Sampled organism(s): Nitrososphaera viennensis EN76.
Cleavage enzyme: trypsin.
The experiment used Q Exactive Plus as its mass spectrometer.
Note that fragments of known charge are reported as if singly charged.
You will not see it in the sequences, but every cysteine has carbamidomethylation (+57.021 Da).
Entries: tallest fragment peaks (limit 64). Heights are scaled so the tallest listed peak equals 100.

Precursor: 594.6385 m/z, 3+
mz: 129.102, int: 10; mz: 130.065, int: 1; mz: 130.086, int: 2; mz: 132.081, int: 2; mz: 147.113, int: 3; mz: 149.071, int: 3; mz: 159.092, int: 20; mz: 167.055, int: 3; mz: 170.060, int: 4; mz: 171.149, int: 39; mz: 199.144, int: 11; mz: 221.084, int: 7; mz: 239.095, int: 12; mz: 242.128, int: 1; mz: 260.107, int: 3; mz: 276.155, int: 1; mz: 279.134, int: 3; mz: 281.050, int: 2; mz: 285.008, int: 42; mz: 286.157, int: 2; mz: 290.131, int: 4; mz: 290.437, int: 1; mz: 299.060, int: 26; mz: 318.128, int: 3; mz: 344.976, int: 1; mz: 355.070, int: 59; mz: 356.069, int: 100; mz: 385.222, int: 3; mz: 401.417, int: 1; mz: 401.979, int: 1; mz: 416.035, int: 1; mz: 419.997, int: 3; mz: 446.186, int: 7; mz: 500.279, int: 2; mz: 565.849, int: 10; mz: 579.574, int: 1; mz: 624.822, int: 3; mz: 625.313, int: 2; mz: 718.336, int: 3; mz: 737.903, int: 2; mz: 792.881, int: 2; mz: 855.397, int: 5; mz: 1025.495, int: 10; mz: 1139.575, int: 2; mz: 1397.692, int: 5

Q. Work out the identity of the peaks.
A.
147.113	y1
276.155	y2
718.336	y6
855.397	y7
1025.495	y9
1397.692	y12
199.144	b2
385.222	b3
129.102	y1-H2O
130.086	y1-NH3
624.822	y11-H2O++
625.313	y11-NH3++
171.149	a2
446.186	int. WMQ
159.092	Imm-W

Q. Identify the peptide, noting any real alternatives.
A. {"VVWMQLGIHNEQAEK": "99%"}

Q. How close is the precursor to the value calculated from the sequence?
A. The error is +0.4 ppm relative to the theoretical m/z of 594.6383.